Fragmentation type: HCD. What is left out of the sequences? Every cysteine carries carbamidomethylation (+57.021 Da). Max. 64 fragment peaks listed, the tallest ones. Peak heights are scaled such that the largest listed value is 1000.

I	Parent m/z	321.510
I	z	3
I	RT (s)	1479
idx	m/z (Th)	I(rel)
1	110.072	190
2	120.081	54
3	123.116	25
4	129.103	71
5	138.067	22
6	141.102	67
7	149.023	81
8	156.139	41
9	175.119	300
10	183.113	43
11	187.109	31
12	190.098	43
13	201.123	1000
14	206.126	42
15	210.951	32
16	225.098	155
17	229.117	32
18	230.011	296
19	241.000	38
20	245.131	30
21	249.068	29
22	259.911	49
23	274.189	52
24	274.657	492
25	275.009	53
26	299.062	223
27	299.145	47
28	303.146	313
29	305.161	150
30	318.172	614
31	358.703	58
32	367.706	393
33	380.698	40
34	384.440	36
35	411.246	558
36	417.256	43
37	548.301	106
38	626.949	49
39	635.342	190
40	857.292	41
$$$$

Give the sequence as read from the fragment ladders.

Neutral mass 961.508 Da (precursor m/z 321.510, 3+).

y series, C-terminal end first, starting from the mass of water plus a proton (19.018):
y1 175.119: +156.101 = R
y2 274.189: +99.070 = V
y3 411.246: +137.057 = H
y4 548.301: +137.055 = H
y5 635.342: +87.041 = S
From the last y ion to the whole peptide (MH+): 327.17 = a gap, not read here

So far the sequence reads [327.17 Da]SHHVR, with masses in place of the unread parts.

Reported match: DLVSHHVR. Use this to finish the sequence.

DLV weighs 327.179, for the gap of 327.17.
Calculated mass 961.509 Da; observed 961.508 Da.

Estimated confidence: confident, 99%
Fragment assignments: imm H at 110.07; y1 at 175.12; VS internal at 187.11; a2 at 201.12; y3(2+) at 206.13; SH internal at 225.10; b2 at 229.12; y2 at 274.19; y4(2+) at 274.66; y5(2+) at 318.17; y6-H2O(2+) at 358.70; y6(2+) at 367.71; y3 at 411.25; y4 at 548.30; y5 at 635.34